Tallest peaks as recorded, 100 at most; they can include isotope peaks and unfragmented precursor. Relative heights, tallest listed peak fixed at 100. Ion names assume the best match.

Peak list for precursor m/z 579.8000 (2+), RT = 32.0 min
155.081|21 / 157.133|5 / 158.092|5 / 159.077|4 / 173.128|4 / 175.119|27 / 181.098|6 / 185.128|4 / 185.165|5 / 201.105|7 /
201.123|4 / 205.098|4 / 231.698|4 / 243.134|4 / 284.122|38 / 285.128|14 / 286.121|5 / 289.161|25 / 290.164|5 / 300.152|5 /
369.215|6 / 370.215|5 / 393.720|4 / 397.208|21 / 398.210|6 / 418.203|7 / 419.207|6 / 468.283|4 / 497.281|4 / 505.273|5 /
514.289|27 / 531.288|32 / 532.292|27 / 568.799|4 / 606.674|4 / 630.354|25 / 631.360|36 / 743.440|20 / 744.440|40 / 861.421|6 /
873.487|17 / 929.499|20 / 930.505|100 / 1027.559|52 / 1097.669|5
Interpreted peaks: 175.119 [y1] | 289.161 [y2] | 418.203 [y3] | 531.288 [y4] | 630.354 [y5] | 743.440 [y6] | 929.499 [y8] | 286.121 [b3] | 158.092 [y1-NH3] | 505.273 [y9-NH3++] | 201.105 [a2] | 284.122 [int. PGE] | 300.152 [int. GEL] | 397.208 [int. PGEL] | 285.128 [int. PGE 13C] | 290.164 [y2 13C] | 398.210 [int. PGEL 13C] | 532.292 [y4 13C] | 631.360 [y5 13C] | 744.440 [y6 13C] | 930.505 [y8 13C]
Ranking: {"MPGELVLENR selected as M+1": "90%"}
PTMs: none | Chemical formula: C49H84N14O16S | Cleavages seen: 8 of 9 | Protein match: La-related protein 4 (LARP4, Q71RC2) | Location: 494-503

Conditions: The sample comes from Homo sapiens. Enzyme used for proteolysis: trypsin. Fragmentation was done with HCD.